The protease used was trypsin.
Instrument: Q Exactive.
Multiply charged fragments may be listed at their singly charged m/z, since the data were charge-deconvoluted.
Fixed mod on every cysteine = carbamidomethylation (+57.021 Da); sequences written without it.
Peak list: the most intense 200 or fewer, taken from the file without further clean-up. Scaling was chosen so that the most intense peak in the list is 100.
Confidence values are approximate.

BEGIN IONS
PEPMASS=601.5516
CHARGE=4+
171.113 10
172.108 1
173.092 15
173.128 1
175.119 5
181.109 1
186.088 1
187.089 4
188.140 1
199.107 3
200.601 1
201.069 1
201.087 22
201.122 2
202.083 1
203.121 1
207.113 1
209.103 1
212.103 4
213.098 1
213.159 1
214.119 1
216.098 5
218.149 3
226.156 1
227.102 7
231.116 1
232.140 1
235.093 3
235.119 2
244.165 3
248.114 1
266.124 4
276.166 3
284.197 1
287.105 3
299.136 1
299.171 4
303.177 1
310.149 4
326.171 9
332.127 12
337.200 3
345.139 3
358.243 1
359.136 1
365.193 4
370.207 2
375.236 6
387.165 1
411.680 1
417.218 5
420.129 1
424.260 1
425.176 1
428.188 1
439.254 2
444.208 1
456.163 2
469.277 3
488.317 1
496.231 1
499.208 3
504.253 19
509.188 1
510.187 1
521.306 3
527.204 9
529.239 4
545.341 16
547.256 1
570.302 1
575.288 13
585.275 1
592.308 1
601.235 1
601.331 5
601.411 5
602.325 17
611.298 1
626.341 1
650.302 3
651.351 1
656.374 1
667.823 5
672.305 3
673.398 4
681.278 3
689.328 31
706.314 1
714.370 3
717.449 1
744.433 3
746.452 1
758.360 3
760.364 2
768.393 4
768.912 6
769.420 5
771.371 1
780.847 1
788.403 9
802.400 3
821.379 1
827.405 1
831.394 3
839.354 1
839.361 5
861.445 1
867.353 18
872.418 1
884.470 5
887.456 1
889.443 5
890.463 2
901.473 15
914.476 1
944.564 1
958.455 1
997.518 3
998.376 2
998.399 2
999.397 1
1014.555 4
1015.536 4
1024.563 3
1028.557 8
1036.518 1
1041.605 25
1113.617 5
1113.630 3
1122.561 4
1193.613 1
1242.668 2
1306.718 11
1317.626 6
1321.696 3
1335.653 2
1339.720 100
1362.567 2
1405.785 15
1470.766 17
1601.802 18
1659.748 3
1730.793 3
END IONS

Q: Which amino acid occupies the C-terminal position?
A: It is arginine (R).

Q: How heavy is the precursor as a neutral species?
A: The calculation (m/z − 1.00728) × 4 returns 2402.177 Da.

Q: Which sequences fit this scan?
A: CGTHAPGWMVGAHPTVAQGLVTR (85%) or CGTHAPGWMVGAHPTVAQGIVTR (10%)
The I/L forms fit the peaks equally well.

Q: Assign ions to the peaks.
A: 175.119 (y1), 266.124 (internal GAH), 276.166 (y2), 299.171 (internal VAQ), 310.149 (internal THA), 337.200 (y6^2), 365.193 (internal VGAH), 370.207 (internal AQGL), 375.236 (y3), 425.176 (b8-H2O^2), 456.163 (b4), 469.277 (y14^3), 488.317 (y4), 499.208 (a5), 509.188 (b5-H2O), 521.306 (y10^2), 527.204 (b5), 545.341 (y5), 626.341 (y18^3), 656.374 (y6-NH3), 673.398 (y6), 681.278 (b7), 744.433 (y7), 768.912 (y15^2), 769.420 (y15^2 iso1), 780.847 (b15^2), 821.379 (b16-H2O^2), 839.361 (a8), 867.353 (b8), 890.463 (y17^2), 944.564 (y9), 958.455 (b19^2), 998.399 (b9), 999.397 (b9 iso1), 1024.563 (y10-NH3), 1041.605 (y10), 1306.718 (y13), 1362.567 (b13), 1405.785 (y14), 1659.748 (b16), 1730.793 (b17)

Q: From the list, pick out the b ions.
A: b4, b5, b7, b8, b9, b13, b15, b16, b17 and b19.

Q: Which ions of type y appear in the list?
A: y1, y2, y3, y4, y5, y6, y7, y9, y10, y13, y14, y15, y17 and y18.

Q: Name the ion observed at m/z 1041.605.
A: The ion y10 gives the peak at m/z 1041.605; it corresponds to the last 10 residues (PTVAQGLVTR), charge 1+.

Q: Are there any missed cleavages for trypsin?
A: None.